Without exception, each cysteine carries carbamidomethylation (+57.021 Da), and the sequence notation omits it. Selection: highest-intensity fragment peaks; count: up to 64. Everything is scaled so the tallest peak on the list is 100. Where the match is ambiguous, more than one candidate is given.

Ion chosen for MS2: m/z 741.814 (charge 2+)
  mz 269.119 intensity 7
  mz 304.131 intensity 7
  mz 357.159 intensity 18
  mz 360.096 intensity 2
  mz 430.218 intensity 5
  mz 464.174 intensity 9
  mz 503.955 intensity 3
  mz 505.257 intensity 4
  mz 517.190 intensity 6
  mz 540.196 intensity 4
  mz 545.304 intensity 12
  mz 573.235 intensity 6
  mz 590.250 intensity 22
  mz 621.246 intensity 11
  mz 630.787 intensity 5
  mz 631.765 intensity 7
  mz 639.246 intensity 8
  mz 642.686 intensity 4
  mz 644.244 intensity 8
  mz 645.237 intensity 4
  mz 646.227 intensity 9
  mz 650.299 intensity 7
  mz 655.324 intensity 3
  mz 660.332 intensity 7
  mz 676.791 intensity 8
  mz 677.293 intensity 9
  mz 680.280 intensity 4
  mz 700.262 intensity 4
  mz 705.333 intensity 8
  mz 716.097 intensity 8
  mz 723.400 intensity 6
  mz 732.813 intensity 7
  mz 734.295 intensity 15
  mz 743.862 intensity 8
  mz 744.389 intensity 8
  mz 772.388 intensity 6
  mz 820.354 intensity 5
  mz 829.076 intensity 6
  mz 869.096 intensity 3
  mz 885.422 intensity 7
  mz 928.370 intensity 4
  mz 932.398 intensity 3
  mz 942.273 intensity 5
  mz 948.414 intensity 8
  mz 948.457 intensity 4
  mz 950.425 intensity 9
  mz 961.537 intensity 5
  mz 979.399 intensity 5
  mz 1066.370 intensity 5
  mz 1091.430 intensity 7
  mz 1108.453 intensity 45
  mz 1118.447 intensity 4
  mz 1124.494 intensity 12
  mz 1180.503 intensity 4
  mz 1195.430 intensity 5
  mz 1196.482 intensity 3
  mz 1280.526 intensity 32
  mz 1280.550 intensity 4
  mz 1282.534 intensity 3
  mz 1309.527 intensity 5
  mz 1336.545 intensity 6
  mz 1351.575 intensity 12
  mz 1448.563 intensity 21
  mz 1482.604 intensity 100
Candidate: MATACQCDQELR
Chance of being right: 0.99
PTMs: only the fixed ones; Share of listed intensity explained: 53%; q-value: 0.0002; From protein: Transcription initiation protein (CCNA_02311, A0A0H3C9H9); Order not fixed by the main ion series: L11-R12
Labelled peaks: 1482.604 precursor; 1108.453 y8; 1280.526 y10; 590.250 y9^2; 357.159 b4-H2O; 545.304 y4; 1351.575 y11; 646.227 b6-NH3; 948.414 y7; 732.813 precursor-H2O^2; 631.765 y10-H2O^2; 1091.430 y8-NH3; 304.131 b3; 660.332 y5; 517.190 b5-H2O; 1066.370 b9; 820.354 y6; 1195.430 b10; 645.237 b6-H2O

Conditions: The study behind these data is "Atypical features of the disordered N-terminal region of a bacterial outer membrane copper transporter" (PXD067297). Biological source: Caulobacter vibrioides NA1000. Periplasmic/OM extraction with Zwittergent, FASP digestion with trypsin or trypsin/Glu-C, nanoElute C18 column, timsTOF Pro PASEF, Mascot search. Sample conditions: strain: NA1000; medium: PYE. The peptides result from digestion with trypsin. The peptides were measured on timsTOF Pro.